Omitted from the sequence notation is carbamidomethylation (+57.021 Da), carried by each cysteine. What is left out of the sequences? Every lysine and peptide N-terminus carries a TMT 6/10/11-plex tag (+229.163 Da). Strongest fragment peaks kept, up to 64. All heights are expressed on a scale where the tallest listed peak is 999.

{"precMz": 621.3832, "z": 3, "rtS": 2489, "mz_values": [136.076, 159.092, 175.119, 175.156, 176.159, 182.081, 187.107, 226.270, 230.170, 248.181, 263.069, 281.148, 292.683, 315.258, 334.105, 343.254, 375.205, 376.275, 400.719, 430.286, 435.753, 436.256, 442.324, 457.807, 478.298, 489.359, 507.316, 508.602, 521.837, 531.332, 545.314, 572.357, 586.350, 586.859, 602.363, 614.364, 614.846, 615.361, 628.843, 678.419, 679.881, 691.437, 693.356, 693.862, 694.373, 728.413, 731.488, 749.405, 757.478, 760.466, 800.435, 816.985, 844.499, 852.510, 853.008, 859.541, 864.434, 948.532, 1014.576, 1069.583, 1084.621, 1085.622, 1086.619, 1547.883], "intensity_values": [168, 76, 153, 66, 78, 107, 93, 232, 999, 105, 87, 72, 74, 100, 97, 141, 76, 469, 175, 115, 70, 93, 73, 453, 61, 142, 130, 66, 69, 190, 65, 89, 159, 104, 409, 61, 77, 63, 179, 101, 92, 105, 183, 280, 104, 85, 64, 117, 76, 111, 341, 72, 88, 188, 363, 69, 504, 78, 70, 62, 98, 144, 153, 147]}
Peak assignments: cleaved tag = 230.170, a1 = 315.258, b1 = 343.254, y1 = 376.275, b2 = 442.324, b4++ = 457.807, y2 = 507.316, b5++ = 521.837, b8++ = 678.419, y4 = 691.437, y6 = 948.532
ID: LVKDQEALMK
Est. probability: 0.99
Not ruled out: none in contention
Molecular formula: C75[13C]12H151N16[15N]3O22S
Precursor mass error: -2.0 ppm
Explained intensity: 28%
Bond coverage: 7 of 9
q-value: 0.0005
Species: Homo sapiens
Precursor neutral mass: 1861.128 Da
Order taken from the database: K3-D4, A7-L8

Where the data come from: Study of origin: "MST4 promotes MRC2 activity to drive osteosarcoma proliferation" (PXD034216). Organism: Homo sapiens. Experimental condition: strain: SaOS-2; material: osteosarcoma cells; tmt mix: MST4 overexpression and empty vector control, three replicates each. Digestion was done with trypsin. Run on Orbitrap Fusion, fragmented with HCD.